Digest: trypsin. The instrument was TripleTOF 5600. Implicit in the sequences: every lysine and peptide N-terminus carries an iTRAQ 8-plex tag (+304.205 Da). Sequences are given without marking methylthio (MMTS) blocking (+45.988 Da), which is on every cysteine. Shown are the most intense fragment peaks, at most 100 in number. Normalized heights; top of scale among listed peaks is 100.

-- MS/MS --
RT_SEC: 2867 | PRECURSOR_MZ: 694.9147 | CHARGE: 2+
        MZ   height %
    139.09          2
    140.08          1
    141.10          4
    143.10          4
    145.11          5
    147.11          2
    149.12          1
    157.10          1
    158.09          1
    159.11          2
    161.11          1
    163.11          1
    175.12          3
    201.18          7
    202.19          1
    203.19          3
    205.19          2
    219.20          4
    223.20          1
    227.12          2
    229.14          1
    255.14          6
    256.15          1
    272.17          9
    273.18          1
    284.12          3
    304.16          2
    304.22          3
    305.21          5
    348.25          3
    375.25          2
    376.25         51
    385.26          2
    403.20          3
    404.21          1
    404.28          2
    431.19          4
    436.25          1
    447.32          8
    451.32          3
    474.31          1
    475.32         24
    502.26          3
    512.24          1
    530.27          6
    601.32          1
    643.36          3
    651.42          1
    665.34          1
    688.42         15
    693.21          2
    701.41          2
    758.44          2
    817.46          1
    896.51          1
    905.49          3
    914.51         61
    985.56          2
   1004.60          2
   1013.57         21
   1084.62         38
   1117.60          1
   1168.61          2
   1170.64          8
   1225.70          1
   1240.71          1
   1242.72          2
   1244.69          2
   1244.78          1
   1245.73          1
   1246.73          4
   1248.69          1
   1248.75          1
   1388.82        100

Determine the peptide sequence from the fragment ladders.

Precursor: m/z 694.9147; charge: 2+; neutral mass: 1387.815 Da.

The y series is read from the C-terminus and starts from water plus a proton (19.018):
y1 175.12: +156.10 = R
y2 272.17: +97.05 = P
y3 385.26: +113.09 = L/I
y? 688.42: +303.16 = perhaps F + R (order unknown)
y? 817.46: +129.04 = E
y? 914.51: +97.05 = P
y? 1013.57: +99.06 = V
Subtracting the last y ion from MH+: 375.25 = A with the terminal +304.21

From the N-terminus, the b series, with one proton (1.007) as its origin:
b1 376.25: +375.24 = A with the terminal +304.21
b2 475.32: +99.07 = V
b4 701.41: +226.09 = perhaps E + P (order unknown)
b5 758.44: +57.03 = G
b6 905.49: +147.05 = F

The complement of y 385.26 lies 99.08 from b 905.49: V

We match the spectrum to AVPEGFVIPR, calculated mass 1387.813 Da. The ladders do not distinguish L from I.

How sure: 0.99
Fragment ions:
| m/z | ion |
|---|---|
| 175.12 | y1 |
| 272.17 | y2 |
| 385.26 | y3 |
| 688.42 | y6 |
| 817.46 | y7 |
| 914.51 | y8 |
| 1013.57 | y9 |
| 376.25 | b1 |
| 475.32 | b2 |
| 701.41 | b4 |
| 758.44 | b5 |
| 905.49 | b6 |
| 158.09 | y1-NH3 |
| 255.14 | y2-NH3 |
| 896.51 | y8-H2O |
| 348.25 | a1 |
| 447.32 | a2 |
| 1388.82 | precursor |
| 284.12 | internal PEG |
| 304.16 | internal GFV |
| 431.19 | internal PEGF |
| 305.21 | whole tag |